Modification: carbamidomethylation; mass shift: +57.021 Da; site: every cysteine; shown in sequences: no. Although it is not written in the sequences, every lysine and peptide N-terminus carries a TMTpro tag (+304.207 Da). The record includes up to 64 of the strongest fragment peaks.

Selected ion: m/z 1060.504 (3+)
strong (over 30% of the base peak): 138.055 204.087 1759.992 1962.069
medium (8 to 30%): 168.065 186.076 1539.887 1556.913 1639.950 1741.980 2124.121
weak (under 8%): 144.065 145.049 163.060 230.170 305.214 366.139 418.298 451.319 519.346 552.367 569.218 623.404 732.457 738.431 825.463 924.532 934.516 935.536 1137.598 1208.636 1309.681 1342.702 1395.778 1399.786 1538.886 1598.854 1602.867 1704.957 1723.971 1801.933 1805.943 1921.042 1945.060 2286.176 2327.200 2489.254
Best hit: ITN[+1622.5816]VSDATK, probability 90%
Elemental formula: C117[13C]14H221N17[15N]4O67; Theoretical neutral mass: 3178.4883 Da; Cleavages seen: 8 of 8; Residues whose order the peaks leave open: none
Labelled peaks: 1759.992 [Y1]; 204.087 [oxonium HexNAc]; 138.055 [oxonium HexNAc fragment]; 186.076 [oxonium HexNAc-H2O]; 1556.913 [Y0]; 168.065 [oxonium HexNAc-2H2O]; 144.065 [oxonium HexNAc fragment]; 366.139 [oxonium HexHexNAc]; 623.404 [y3]; 825.463 [y5]; 418.298 [b1]; 451.319 [y1]; 552.367 [y2]; 738.431 [y4]; 732.457 [b4]; 924.532 [y6]; 934.516 [b6]; 519.346 [b2]; 305.214 [intact tag]

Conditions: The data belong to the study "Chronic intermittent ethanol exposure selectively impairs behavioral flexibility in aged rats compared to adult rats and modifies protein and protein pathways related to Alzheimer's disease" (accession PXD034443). The sample material stems from Rattus norvegicus. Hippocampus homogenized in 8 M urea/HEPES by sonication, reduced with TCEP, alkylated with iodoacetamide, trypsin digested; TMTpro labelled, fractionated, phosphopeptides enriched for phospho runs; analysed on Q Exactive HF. Sample conditions: material: hippocampus; time: aged (70 weeks old at start); tmt mix: ethanol gavage and water gavage rats; fraction: 2. Enzyme: trypsin. Run on Q Exactive HF.